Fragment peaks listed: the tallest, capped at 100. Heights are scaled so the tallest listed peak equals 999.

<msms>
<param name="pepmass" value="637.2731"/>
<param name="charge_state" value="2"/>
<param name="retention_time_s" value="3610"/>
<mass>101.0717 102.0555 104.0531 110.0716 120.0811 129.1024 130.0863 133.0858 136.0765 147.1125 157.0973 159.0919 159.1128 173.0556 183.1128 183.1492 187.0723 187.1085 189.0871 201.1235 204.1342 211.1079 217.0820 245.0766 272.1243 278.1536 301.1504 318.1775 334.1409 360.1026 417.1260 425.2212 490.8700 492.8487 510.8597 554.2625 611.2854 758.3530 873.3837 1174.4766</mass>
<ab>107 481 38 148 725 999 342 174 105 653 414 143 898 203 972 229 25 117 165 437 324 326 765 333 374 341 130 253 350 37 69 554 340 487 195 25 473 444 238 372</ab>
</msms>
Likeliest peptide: VGDEDFGEFMK - 0.99
PTMs: none | Formula: C56H80N12O20S | Calculated monoisotopic mass: 1272.5333 Da | Bonds covered: 10 of 10 | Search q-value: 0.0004 | Precursor neutral mass: 1272.532 Da | Stretches of unproven order: none
Peak labels:
129.1024 → a2
217.0820 → internal DE-CO
120.0811 → Imm-F
147.1125 → y1
425.2212 → y3
102.0555 → Imm-E
611.2854 → y5
758.3530 → y6
157.0973 → b2
272.1243 → b3
1174.4766 → y10
334.1409 → internal FGE
130.0863 → y1-NH3
278.1536 → y2
245.0766 → internal DE
873.3837 → y7
173.0556 → internal GD
417.1260 → internal GDED
104.0531 → Imm-M
360.1026 → internal DED
187.0723 → internal GE
554.2625 → y4

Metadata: The sample was obtained from Arabidopsis thaliana. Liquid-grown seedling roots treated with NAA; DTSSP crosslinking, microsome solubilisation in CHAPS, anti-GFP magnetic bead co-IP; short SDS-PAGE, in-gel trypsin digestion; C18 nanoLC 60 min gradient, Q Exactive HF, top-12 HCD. Experimental condition: strain: Col-0; material: roots; treatment: naphthyl acetic acid; dose: 5 µM; time: 3 days after treatment (17 days growth); medium: 0.3x Murashige and Skoog, 1% sucrose, liquid; extract: anti-GFP co-immunoprecipitation of crosslinked microsomes. Cleaved with trypsin.